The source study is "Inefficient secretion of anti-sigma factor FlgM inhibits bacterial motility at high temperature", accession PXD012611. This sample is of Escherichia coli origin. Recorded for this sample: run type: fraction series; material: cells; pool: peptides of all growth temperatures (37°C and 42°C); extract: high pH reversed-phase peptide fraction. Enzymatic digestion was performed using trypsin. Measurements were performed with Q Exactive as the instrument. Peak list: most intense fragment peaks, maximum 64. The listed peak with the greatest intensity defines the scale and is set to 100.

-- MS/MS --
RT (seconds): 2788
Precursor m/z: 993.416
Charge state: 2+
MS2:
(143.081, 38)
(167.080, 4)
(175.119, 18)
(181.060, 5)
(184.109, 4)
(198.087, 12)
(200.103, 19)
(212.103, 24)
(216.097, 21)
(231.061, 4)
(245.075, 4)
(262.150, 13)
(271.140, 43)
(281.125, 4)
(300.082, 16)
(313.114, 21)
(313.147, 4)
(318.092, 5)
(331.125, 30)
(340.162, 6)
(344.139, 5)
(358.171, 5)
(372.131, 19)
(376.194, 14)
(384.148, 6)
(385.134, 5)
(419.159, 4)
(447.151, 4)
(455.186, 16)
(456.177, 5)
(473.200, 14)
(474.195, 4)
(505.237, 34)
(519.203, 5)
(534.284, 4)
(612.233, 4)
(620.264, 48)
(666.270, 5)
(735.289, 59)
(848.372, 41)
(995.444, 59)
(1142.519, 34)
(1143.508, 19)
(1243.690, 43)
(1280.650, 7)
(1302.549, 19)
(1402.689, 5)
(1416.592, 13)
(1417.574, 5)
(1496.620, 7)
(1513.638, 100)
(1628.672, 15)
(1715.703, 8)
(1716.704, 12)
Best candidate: AAQSDPNC[Carbamidomethyl]FFIDDENSR, very high
Elemental formula: C82H120N24O32S | Theoretical neutral mass: 1984.8221 Da | Backbone bonds with an ion: 15 of 16 | Measured neutral mass: 1984.817 Da | Residues whose order the peaks leave open: none
Peak labels:
175.119	y1
262.150	y2
376.194	y3
505.237	y4
620.264	y5
735.289	y6
848.372	y7
995.444	y8
1142.519	y9
1302.549	y10
1416.592	y11
1513.638	y12
1628.672	y13
1715.703	y14
143.081	b2
271.140	b3
358.171	b4
473.200	b5
1496.620	y12-NH3
340.162	b4-H2O
455.186	b5-H2O
456.177	b5-NH3
184.109	int(PN-CO)
198.087	int(QS-H2O)
200.103	int(AQ)
212.103	int(PN)
216.097	int(QS)
231.061	int(DD)
245.075	int(DE)
313.114	int(QSD-H2O)
331.125	int(QSD)
372.131	int(PNC[Carbamidomethyl])
519.203	int(PNC[Carbamidomethyl]F)
666.270	int(PNC[Carbamidomethyl]FF)
1716.704	y14 13C